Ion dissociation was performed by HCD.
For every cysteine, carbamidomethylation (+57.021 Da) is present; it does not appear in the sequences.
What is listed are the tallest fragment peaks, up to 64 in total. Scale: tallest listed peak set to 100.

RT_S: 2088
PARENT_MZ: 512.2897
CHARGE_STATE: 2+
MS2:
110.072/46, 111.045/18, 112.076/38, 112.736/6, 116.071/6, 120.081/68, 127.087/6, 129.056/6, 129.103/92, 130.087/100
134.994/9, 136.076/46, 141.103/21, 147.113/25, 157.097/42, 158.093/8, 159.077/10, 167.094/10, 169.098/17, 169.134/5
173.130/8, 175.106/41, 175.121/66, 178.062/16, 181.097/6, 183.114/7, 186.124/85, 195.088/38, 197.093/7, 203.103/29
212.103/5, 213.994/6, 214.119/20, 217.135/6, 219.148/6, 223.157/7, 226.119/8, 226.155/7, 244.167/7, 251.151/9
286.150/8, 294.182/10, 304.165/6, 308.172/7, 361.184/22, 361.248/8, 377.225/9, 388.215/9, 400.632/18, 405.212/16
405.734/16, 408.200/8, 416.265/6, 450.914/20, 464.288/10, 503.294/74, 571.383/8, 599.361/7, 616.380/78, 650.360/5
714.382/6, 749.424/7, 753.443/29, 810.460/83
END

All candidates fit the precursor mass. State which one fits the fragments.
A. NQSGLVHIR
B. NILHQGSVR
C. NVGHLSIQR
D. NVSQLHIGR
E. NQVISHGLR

C, sequence NVGHLSIQR.

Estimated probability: 99%
Interpreted peaks:
- y1, 175.121
- y3, 416.265
- y4, 503.294
- y5, 616.380
- y6, 753.443
- y6²⁺, 377.225
- y7, 810.460
- y7²⁺, 405.734
- b2, 214.119
- b4, 408.200
- y1-NH3, 158.093
- y2-NH3, 286.150
- y5-NH3, 599.361
- b2-NH3, 197.093
- a2, 186.124
- internal GHL, 308.172
- imm(H), 110.072